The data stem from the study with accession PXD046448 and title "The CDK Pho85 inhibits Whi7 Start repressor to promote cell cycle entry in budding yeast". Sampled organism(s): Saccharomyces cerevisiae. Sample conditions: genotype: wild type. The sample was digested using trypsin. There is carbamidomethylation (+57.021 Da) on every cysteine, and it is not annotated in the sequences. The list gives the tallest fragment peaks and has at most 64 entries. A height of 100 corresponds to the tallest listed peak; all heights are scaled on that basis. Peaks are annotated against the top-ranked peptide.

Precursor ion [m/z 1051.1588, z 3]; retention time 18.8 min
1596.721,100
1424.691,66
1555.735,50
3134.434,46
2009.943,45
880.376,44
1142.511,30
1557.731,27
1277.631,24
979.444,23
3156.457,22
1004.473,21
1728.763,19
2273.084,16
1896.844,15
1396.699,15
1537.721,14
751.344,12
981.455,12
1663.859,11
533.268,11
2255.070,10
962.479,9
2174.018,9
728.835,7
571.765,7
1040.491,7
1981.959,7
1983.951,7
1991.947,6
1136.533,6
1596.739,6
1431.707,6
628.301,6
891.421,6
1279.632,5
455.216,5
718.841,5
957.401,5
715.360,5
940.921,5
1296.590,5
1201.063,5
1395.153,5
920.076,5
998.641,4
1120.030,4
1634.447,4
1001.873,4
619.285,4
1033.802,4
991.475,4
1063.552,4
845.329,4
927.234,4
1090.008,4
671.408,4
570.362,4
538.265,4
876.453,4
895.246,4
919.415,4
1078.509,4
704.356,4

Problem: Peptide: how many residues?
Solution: 26 residues in total.

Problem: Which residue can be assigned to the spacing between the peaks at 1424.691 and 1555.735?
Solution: Delta = 131.044; match: methionine (M) (residue mass 131.040).

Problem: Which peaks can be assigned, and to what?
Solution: 533.27 (y5); 751.34 (y6); 880.38 (y7); 979.44 (y8); 1142.51 (y9); 571.77 (y9 2+); 628.30 (y10 2+); 1596.72 (y13); 570.36 (b5); 671.41 (b6); 962.48 (b8); 1277.63 (b11); 1424.69 (b12); 1555.74 (b13); 891.42 (b15 2+); 1896.84 (b16); 2009.94 (b17); 1136.53 (b19 2+); 1201.06 (b20 2+); 1537.72 (b13-H2O); 1991.95 (b17-H2O); 2255.07 (b19-NH3); 1396.70 (a12); 455.22 (internal-PEDI)

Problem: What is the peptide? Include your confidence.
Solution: KQVTLTCMVTDFMPEDIYVEW[Dioxidation]TNNGK
Probability correct: 90%

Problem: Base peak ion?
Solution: mz=1596.721; ion=y13; description=the last 13 residues (PEDIYVEWTNNGK), charge 1+

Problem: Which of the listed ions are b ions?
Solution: b5, b6, b8, b11, b12, b13, b15, b16, b17, b19 and b20.